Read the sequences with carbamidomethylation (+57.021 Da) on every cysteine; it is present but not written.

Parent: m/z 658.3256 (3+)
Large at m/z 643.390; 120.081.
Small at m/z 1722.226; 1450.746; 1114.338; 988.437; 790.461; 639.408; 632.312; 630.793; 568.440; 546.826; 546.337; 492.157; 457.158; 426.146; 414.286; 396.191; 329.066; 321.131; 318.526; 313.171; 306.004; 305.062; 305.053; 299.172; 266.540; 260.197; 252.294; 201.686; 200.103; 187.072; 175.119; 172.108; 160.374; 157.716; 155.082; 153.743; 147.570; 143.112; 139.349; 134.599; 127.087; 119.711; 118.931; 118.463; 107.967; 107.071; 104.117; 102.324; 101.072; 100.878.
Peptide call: QAVGEEPDEDLFPTAAKR, 90%
Modified residues: none | Calculated monoisotopic mass: 1971.9538 Da | Intensity explained: 47% | Species: Mus musculus | Neutral mass: 1971.955 Da | Order not fixed by the main ion series: Q1-A2, G4-L11, T14-K17
Identified fragments: 175.119 -> y1; 546.337 -> y5; 643.390 -> y6; 790.461 -> y7; 200.103 -> b2; 299.172 -> b3; 101.072 -> a1; 172.108 -> a2; 187.072 -> int GE; 457.158 -> int PDED; 120.081 -> imm F

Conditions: The material is from Mus musculus. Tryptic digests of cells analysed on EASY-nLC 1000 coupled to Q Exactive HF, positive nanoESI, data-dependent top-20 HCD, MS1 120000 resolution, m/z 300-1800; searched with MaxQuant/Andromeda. The digesting enzyme was trypsin. The mass spectrometer used for acquisition was Q Exactive HF. Fragment peaks have been charge-reduced to 1+ wherever their charge could be determined.